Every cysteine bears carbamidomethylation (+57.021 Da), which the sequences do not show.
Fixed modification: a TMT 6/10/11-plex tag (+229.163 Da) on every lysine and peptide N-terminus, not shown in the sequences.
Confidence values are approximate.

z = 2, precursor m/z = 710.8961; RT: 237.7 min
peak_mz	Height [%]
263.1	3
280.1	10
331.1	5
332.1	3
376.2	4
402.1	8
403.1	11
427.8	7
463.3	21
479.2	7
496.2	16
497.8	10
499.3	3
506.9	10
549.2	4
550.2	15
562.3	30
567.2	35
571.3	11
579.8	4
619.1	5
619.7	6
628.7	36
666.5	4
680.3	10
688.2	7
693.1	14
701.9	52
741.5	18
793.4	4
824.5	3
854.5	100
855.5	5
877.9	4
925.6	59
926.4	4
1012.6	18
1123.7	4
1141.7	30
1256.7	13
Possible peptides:
* VGLELIASENF | 99%
Modified residues: only the fixed ones
Error: -2.5 ppm
Share of listed intensity explained: 65%
Termini: one end was not made by the enzyme
Ion assignments:
280.1 y2
496.2 y4
567.2 y5
680.3 y6
793.4 y7
499.3 b3
741.5 b5
854.5 b6
925.6 b7
1012.6 b8
1141.7 b9
263.1 y2-NH3
479.2 y4-NH3
549.2 y5-H2O
550.2 y5-NH3
1123.7 b9-H2O
701.9 precursor-H2O++
855.5 b6 13C
926.4 b7 13C

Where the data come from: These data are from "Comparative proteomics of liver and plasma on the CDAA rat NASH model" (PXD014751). Taxonomy: Rattus norvegicus. Recorded for this sample: strain: Han Wistar (RjHan:WI); time: 12 weeks on diet; diet: CDAA and CSAA animals mixed in one TMT plex. Peptides were produced with trypsin as the protease. Data were collected with CID fragmentation on Orbitrap Fusion Lumos. Fragment masses are of low resolution, good to about 0.5 m/z.